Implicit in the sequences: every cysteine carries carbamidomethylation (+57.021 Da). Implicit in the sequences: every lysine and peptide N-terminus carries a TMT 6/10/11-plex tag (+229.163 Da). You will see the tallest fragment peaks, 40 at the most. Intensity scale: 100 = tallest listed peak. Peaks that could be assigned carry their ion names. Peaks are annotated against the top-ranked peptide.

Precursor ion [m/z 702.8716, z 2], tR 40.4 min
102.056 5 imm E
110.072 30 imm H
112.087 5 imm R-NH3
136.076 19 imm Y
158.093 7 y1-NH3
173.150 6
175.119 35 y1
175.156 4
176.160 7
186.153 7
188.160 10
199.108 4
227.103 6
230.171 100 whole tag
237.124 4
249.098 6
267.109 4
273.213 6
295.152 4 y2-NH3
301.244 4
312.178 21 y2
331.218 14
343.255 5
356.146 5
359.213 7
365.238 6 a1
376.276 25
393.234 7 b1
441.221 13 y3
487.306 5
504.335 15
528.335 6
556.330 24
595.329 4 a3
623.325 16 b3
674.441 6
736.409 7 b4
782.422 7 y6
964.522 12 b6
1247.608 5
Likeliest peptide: YTELLDEHR
How sure: 0.99
Alternative assignments: -
Molecular formula: C59[13C]4H98N15[15N]O20
Mass error: +2.7 ppm
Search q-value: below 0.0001
Protein match: Beta-taxilin (Txlnb, Q8VBT1)
Location: 172-180
Organism: Mus musculus
Neutral mass: 1403.729 Da

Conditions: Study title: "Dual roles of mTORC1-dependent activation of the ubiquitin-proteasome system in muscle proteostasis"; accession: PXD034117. The sample under study is from Mus musculus. The sample: material: skeletal muscle. Enzymatic digestion was performed using trypsin. Acquisition instrument: Q Exactive HF.